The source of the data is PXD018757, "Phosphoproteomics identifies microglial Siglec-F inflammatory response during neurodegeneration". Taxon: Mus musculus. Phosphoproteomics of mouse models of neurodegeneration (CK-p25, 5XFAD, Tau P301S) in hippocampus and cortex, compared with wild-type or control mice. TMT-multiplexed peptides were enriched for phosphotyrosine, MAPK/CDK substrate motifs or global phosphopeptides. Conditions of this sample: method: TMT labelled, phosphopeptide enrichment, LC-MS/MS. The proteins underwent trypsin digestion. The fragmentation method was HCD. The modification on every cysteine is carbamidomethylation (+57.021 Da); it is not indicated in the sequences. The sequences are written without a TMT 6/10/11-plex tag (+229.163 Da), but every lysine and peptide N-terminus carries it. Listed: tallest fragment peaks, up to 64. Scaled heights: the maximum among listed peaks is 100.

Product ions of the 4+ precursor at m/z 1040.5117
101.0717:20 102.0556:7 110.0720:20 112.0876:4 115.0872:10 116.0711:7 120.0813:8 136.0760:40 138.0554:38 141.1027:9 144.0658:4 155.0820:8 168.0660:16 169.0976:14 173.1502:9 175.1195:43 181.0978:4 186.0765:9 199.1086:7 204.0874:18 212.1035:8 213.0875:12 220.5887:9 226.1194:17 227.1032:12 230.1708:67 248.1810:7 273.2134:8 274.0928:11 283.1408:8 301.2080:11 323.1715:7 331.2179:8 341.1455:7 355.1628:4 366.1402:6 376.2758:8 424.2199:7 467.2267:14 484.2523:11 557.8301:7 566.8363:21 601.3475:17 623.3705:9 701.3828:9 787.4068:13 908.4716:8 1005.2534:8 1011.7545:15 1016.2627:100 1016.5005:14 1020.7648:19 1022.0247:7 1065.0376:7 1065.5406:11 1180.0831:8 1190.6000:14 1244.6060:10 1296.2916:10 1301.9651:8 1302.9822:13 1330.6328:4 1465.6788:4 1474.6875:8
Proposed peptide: TLKESDS[+79.9663]AEGDETESPEQLVREPWGPTPAPPDR
P(correct): 45%
Alternative assignments: TLKES[+79.9663]DSAEGDETESPEQLVREPWGPTPAPPDR, 40%
Positional isomers that this scan does not fully resolve.
Measured neutral mass: 4158.018 Da
Ions assigned for the leading candidate:
ion	m/z
y1	175.1195
y4	484.2523
y11	1190.6000
y16++	908.4716
y19++	1065.0376
y21++	1180.0831
y22++	1244.6060
y24++	1330.6328
b1	331.2179
b6++	566.8363
y4-NH3	467.2267
b6-H2O++	557.8301
b7-H3PO4++	601.3475
b9-H3PO4++	701.3828
b11-H3PO4++	787.4068
int PEQ	355.1628
immonium Q	101.0717
immonium E	102.0556
immonium R-NH3	112.0876
intact tag	230.1708
y19++ iso1	1065.5406